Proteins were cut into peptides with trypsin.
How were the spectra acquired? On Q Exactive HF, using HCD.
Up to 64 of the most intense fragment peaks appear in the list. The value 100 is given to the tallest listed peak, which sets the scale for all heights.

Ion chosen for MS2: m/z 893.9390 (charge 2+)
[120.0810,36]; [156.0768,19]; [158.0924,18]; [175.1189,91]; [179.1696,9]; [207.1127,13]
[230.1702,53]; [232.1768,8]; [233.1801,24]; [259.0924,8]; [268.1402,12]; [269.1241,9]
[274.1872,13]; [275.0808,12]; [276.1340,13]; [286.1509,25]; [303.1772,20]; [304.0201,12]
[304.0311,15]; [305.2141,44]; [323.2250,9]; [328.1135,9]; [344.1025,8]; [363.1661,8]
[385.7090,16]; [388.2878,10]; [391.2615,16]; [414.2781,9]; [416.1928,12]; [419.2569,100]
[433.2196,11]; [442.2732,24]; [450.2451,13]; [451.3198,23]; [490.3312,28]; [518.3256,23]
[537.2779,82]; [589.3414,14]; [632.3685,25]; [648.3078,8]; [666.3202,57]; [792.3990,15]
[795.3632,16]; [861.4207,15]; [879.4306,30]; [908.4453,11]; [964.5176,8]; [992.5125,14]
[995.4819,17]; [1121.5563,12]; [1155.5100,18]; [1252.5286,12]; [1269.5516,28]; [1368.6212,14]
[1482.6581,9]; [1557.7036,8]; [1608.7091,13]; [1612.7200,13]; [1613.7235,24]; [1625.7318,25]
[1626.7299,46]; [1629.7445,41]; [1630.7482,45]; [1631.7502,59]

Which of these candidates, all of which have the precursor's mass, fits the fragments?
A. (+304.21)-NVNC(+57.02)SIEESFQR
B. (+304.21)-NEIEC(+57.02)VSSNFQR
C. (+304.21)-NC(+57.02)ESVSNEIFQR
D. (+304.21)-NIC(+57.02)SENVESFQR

(+304.21)-NVNC(+57.02)SIEESFQR, option A. The b and y ion matches total 18 for A, 5 for B, 7 for C and 10 for D.

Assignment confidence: 0.99
Ions assigned: 419.2569 = b1+, 175.1189 = y1+, 537.2779 = y4+, 666.3202 = y5+, 305.2141 = intact tag, 120.0810 = imm(F), 879.4306 = b5+, 1269.5516 = y10+, 490.3312 = a2+, 286.1509 = y2-NH3+, 632.3685 = b3+, 518.3256 = b2+, 303.1772 = y2+, 1155.5100 = y9+, 158.0924 = y1-NH3+, 995.4819 = y8+, 391.2615 = a1+, 795.3632 = y6+, 792.3990 = b4+, 861.4207 = b5-H2O+, 1368.6212 = y11+, 992.5125 = b6+, 450.2451 = y3+, 276.1340 = internal FQ, 275.0808 = internal NC(+57.02), 1121.5563 = b7+, 1252.5286 = y10-NH3+, 908.4453 = y7+, 433.2196 = y3-NH3+, 648.3078 = y5-H2O+, 964.5176 = a6+, 363.1661 = internal SFQ, 259.0924 = internal EE